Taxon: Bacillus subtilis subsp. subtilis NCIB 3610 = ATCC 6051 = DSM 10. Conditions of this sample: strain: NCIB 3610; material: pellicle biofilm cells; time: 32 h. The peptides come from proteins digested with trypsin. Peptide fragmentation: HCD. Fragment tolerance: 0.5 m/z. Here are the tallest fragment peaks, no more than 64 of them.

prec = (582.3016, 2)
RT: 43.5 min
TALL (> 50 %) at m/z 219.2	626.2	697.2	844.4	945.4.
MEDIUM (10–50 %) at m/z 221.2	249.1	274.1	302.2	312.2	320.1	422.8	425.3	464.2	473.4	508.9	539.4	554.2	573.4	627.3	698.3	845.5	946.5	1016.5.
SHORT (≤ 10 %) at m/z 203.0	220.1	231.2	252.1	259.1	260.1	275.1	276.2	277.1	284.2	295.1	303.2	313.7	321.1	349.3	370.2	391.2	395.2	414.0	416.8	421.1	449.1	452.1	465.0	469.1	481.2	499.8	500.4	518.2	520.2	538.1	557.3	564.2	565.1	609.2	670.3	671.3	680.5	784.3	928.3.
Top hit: FATFASNIHR
Conf.: 99%
Theoretical neutral mass: 1162.5883 Da | Precursor mass error: +0.3 ppm | Share of listed intensity explained: 68% | Bonds covered: 8 of 9 | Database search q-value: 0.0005 | From protein: Ribonuclease J1 (rnjA, Q45493) | Protein's organism: Bacillus subtilis | Order not shown by the fragments: H9-R10
Fragment assignments:
697.2  y6
626.2  y5
945.4  y8
219.2  b2
844.4  y7
302.2  b3-H2O
320.1  b3
698.3  y6 isotope
473.4  y8(2+)
312.2  y2
946.5  y8 isotope
539.4  y4
845.5  y7 isotope
573.4  precursor-H2O(2+)
627.3  y5 isotope
422.8  y7(2+)
425.3  y3
1016.5  y9
508.9  y9(2+)
449.1  b4-H2O
313.7  y5(2+)
349.3  y6(2+)
295.1  y2-NH3
680.5  y6-NH3
538.1  b5
520.2  b5-H2O